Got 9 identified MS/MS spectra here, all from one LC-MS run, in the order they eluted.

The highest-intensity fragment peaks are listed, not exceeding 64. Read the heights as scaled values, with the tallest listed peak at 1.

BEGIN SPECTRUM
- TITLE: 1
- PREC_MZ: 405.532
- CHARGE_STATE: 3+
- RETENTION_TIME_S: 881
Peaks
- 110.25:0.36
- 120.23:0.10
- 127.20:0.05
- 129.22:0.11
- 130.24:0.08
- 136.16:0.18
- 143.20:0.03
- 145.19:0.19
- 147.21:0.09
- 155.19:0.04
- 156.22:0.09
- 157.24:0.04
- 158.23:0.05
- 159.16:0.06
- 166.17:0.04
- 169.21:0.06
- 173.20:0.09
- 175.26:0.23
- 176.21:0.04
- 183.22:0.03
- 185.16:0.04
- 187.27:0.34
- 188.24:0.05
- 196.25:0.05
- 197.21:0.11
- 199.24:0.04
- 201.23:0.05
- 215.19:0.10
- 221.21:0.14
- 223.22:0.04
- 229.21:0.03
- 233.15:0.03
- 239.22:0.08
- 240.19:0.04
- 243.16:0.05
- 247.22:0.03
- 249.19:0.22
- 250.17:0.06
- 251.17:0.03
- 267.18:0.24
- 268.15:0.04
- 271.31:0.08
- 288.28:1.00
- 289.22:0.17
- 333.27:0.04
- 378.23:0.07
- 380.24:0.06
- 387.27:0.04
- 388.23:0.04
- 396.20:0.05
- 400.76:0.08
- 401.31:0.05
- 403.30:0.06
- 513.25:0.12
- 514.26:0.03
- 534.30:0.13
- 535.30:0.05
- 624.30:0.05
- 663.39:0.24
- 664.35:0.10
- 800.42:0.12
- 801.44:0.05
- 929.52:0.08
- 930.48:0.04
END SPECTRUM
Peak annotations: 110.25 immonium H, 145.19 a2, 155.19 b2-H2O, 173.20 b2, 175.26 y1, 288.28 y2, 387.27 a4, 400.76 y6^2+, 403.30 y3, 534.30 y4, 535.30 y4 13C, 663.39 y5, 664.35 y5 13C, 800.42 y6, 801.44 y6 13C, 929.52 y7, 930.48 y7 13C
Rank 1: ATIEHEMDLR
Reliability: near certain, 99%
Cleavages seen: 8 of 9 | Order taken from the database: A1-T2

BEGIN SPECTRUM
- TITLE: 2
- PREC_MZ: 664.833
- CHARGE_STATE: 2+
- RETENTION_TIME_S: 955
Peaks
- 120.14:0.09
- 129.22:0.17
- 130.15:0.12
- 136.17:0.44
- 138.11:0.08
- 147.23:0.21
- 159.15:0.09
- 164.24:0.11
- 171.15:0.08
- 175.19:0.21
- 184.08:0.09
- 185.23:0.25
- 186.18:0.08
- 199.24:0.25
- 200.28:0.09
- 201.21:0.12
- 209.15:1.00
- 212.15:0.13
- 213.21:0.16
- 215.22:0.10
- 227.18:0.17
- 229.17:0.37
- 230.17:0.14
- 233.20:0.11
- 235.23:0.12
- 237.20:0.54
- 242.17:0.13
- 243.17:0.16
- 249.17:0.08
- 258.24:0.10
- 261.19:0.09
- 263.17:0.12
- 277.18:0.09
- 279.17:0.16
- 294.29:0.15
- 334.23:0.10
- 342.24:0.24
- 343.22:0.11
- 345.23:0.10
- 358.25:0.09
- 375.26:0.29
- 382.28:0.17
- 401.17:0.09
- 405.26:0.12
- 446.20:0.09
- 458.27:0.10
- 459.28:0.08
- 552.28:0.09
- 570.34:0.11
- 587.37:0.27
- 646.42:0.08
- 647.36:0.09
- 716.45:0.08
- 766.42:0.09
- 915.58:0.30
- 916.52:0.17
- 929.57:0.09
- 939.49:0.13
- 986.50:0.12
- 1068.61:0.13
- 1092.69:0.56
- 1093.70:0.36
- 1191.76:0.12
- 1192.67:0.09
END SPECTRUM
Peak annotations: 136.17 immonium Y, 175.19 y1, 209.15 a2, 237.20 b2, 294.29 y5^2+, 358.25 y3-NH3, 375.26 y3, 382.28 b3-H2O, 570.34 y5-NH3, 587.37 y5, 716.45 y6, 929.57 y8, 1092.69 y9, 1093.70 y9 13C, 1191.76 y10, 1192.67 y10 13C
Rank 1: HVYNVEPDLSR
Reliability: near certain, 99%
Cleavages seen: 7 of 10 | Order taken from the database: N4-V5, P7-D8, L9-S10

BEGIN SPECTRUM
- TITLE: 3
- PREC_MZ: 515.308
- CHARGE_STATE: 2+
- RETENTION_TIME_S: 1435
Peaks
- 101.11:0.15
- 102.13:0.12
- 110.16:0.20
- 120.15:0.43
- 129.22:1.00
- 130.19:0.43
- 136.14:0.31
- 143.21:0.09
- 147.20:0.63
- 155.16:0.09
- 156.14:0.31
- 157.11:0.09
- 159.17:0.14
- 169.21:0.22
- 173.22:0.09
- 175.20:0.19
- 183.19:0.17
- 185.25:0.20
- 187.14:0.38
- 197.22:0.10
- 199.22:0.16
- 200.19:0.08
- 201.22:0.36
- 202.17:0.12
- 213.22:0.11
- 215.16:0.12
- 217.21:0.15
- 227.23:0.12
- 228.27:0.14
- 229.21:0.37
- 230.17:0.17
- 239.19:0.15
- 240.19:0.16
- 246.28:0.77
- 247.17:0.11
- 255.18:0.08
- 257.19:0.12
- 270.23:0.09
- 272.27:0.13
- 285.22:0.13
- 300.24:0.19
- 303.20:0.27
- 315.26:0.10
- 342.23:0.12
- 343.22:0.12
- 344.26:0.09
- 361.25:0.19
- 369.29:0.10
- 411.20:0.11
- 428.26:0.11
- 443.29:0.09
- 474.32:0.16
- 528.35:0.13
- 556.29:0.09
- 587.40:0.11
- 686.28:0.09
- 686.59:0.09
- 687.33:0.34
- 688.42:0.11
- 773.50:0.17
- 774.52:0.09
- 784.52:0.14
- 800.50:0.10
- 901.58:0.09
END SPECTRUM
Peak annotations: 101.11 a1, 129.22 y1-H2O, 147.20 y1, 159.17 immonium W, 229.21 a2, 239.19 b2-H2O, 240.19 b2-NH3, 246.28 y2, 257.19 b2, 343.22 y3-H2O, 361.25 y3, 443.29 b3, 474.32 y4, 556.29 b4, 587.40 y5, 773.50 y6, 774.52 y6 13C, 784.52 b6, 901.58 y7
Rank 1: KQWLIDVK
Reliability: near certain, 99%
Cleavages seen: 7 of 7 | Order taken from the database: none

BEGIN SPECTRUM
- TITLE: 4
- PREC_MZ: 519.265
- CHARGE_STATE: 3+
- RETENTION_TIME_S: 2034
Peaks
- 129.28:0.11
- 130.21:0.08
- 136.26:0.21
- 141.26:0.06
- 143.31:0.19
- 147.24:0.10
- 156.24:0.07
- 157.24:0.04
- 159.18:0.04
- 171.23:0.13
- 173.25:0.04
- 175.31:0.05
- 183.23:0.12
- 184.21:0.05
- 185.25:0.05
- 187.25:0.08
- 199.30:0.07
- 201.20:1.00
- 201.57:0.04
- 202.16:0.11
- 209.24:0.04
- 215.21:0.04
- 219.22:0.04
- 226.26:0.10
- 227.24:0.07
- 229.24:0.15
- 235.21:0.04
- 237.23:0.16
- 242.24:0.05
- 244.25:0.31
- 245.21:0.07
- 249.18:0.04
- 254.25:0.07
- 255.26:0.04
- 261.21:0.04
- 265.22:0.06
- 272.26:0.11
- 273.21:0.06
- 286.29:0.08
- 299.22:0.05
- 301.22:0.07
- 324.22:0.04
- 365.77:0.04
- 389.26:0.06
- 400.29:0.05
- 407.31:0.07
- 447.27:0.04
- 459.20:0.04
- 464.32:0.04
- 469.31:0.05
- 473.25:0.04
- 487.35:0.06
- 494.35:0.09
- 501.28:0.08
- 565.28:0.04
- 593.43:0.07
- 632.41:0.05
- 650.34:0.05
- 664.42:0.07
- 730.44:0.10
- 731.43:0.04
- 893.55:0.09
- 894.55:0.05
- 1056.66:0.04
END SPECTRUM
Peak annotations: 129.28 y1-H2O, 136.26 immonium Y, 147.24 y1, 201.20 a2, 226.26 y2-H2O, 229.24 b2, 244.25 y2, 286.29 b3, 365.77 y6^2+, 407.31 y3, 447.27 y7^2+, 494.35 y4, 593.43 y5, 664.42 y11^2+, 730.44 y6, 731.43 y6 13C, 893.55 y7, 894.55 y7 13C, 1056.66 y8
Rank 1: DLGLTYYHVSYPK
Reliability: near certain, 99%
Cleavages seen: 10 of 12 | Order taken from the database: D1-L2, L4-T5

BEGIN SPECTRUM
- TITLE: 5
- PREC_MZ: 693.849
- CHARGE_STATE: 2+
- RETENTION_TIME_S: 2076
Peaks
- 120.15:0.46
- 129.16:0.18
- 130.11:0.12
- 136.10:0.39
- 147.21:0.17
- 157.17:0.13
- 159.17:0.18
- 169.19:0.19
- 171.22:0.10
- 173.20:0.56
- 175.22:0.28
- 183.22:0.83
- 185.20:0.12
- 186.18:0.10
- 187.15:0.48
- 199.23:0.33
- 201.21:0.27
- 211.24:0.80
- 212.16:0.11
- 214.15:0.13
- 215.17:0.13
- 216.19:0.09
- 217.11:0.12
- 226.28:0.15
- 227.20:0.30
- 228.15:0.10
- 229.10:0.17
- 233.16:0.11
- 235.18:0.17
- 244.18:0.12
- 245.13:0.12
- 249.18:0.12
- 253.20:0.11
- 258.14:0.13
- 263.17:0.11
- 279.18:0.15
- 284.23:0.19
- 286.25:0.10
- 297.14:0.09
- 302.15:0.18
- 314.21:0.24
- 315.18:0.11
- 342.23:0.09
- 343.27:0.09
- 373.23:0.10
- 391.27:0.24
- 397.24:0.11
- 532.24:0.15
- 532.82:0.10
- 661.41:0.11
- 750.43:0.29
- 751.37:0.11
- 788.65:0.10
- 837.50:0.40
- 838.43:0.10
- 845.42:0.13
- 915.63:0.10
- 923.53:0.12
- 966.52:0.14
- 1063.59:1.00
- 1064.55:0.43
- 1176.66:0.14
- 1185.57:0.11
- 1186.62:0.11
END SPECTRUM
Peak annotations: 120.15 immonium F, 157.17 y1-H2O, 175.22 y1, 183.22 a2, 211.24 b2, 286.25 y2-H2O, 373.23 y3-H2O, 391.27 y3, 750.43 y6, 751.37 y6 13C, 837.50 y7, 838.43 y7 13C, 966.52 y8, 1063.59 y9, 1064.55 y9 13C, 1176.66 y10
Rank 1: IPLPESPFDSER
Reliability: near certain, 99%
Cleavages seen: 7 of 11 | Order taken from the database: I1-P2, P7-D9, S10-E11

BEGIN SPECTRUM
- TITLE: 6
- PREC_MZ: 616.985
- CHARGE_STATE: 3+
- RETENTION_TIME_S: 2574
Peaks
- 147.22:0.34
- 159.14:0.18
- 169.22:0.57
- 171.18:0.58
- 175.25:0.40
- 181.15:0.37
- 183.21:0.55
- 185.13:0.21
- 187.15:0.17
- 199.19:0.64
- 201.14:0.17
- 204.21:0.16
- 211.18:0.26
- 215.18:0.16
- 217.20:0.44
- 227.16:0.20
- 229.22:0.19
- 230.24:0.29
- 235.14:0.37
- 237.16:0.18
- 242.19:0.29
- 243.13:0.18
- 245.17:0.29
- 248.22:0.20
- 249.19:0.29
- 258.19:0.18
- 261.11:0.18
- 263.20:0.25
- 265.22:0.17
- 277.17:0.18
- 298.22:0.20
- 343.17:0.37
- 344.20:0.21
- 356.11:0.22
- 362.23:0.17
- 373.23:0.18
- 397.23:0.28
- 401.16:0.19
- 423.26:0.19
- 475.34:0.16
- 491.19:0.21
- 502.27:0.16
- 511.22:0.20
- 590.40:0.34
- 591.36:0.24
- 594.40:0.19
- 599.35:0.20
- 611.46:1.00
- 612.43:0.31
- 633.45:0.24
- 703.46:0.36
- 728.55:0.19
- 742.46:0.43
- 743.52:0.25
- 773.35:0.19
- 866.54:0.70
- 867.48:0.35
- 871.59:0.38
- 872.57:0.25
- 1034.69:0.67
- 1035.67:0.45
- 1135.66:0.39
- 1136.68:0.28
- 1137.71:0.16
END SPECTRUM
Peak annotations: 147.22 y1, 181.15 y3^2+, 217.20 a2, 227.16 b2-H2O, 230.24 y2-H2O, 245.17 b2, 248.22 y2, 373.23 b3, 475.34 y4, 502.27 b4, 590.40 y5, 703.46 y6, 773.35 b7, 866.54 y7, 867.48 y7 13C
Rank 1: LMQEGVDPIYLDNLTK
Reliability: near certain, 99%
Cleavages seen: 11 of 15 | Order taken from the database: L1-M2, G5-D7, P8-I9

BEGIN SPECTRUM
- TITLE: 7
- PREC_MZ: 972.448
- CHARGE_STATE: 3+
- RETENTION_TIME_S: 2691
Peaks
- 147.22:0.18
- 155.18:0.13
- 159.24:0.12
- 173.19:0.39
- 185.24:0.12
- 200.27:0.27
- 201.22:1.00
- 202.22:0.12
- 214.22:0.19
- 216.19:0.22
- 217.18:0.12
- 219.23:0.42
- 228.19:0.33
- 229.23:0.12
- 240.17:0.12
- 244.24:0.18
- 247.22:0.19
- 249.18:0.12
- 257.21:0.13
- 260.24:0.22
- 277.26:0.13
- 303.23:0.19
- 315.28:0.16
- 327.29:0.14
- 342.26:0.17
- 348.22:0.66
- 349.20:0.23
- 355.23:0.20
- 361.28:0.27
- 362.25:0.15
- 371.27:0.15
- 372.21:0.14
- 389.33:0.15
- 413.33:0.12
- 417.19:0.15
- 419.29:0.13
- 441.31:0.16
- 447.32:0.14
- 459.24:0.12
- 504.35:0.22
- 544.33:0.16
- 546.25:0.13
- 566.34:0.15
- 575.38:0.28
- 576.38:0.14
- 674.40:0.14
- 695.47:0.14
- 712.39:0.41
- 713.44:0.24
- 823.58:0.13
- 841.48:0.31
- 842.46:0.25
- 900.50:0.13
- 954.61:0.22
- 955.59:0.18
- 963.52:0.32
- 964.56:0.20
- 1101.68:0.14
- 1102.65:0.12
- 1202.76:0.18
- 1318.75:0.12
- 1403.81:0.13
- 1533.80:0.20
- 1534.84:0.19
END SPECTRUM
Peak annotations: 147.22 y1, 173.19 a2, 201.22 b2, 260.24 y2, 348.22 b3, 371.27 y3-H2O, 389.33 y3, 419.29 a4, 447.32 b4, 504.35 y4, 544.33 b5-NH3, 566.34 y14^3+, 575.38 y5, 674.40 b6, 712.39 y6, 713.44 y6 13C, 841.48 y7, 954.61 y8, 1101.68 y9, 1202.76 y10, 1533.80 y13, 1534.84 y13 13C
Rank 1: AEFVNLSSQQDYSEDTFIEHADELK
Reliability: near certain, 99%
Cleavages seen: 16 of 24 | Order taken from the database: A1-E2, N5-L6, S7-D11, S13-D15

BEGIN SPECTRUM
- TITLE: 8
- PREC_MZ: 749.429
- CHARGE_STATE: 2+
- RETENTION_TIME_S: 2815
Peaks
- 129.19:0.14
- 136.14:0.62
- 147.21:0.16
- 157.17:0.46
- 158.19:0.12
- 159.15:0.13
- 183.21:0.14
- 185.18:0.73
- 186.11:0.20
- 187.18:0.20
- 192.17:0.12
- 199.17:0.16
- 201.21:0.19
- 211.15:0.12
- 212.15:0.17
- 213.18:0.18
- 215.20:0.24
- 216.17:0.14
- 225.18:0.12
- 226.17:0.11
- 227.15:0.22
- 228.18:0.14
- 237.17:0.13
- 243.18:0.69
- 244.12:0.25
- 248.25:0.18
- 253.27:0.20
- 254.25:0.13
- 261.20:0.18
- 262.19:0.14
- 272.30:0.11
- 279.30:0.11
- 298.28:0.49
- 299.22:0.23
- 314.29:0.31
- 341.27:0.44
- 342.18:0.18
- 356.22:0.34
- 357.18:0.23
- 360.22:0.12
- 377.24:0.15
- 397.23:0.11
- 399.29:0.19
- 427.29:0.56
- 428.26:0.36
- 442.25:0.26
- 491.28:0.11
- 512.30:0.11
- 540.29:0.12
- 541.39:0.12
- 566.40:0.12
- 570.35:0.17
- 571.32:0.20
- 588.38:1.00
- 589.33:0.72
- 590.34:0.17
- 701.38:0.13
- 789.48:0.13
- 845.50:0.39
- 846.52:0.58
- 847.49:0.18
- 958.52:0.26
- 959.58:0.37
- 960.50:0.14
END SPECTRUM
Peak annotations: 129.19 y1-H2O, 147.21 y1, 157.17 a2, 185.18 b2, 248.25 y2, 298.28 b3, 360.22 y3-NH3, 377.24 y3, 399.29 a4, 427.29 b4, 491.28 y4, 512.30 a5, 540.29 b5, 570.35 y5-H2O, 571.32 y5-NH3, 588.38 y5, 701.38 y6, 845.50 y8, 958.52 y9
Rank 1: ALIEILGSLPNETK
Reliability: near certain, 99%
Cleavages seen: 11 of 13 | Order taken from the database: A1-L2, G7-S8

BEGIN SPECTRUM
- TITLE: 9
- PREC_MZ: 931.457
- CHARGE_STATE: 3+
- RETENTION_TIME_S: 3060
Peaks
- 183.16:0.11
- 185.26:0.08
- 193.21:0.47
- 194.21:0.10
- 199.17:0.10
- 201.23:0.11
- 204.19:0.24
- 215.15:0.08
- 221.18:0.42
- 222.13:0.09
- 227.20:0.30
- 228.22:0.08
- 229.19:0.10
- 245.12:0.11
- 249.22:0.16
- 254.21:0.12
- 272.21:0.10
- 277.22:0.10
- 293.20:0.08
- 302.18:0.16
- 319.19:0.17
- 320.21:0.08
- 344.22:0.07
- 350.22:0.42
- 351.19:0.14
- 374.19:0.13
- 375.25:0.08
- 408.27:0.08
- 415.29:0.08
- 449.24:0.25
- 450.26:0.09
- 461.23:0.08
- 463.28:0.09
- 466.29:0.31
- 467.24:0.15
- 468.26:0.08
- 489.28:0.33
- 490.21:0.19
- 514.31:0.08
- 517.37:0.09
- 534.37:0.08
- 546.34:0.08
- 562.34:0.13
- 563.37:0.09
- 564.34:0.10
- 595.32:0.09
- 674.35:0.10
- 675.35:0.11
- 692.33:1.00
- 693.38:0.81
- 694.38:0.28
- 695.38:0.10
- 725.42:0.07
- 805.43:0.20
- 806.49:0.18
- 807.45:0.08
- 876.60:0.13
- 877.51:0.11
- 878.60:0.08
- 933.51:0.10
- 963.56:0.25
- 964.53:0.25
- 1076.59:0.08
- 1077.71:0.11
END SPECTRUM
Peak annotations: 193.21 a2, 204.19 y2, 221.18 b2, 302.18 y3-NH3, 319.19 y3, 350.22 b3, 351.19 b3 13C, 449.24 b4, 450.26 b4 13C, 466.29 y4, 534.37 a5, 562.34 b5, 595.32 y5, 674.35 y6-H2O, 675.35 y6-NH3, 692.33 y6, 725.42 b6, 805.43 y7, 876.60 y8, 963.56 y9, 1076.59 y10
Rank 1: GYEVLYLTEAVDEYAISALPEFDGK
Reliability: near certain, 99%
Cleavages seen: 14 of 24 | Order taken from the database: G1-Y2, L7-A15, G24-K25

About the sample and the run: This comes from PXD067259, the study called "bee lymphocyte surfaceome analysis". Organism(s): Apis mellifera. Recorded for this sample: material: hemocytes; extract: cell-surface tryptic shaving peptides. The digest was prepared with trypsin. Fragmentation: HCD; instrument: Orbitrap Exploris 240. The fragment scans are low resolution (about ±0.5 m/z).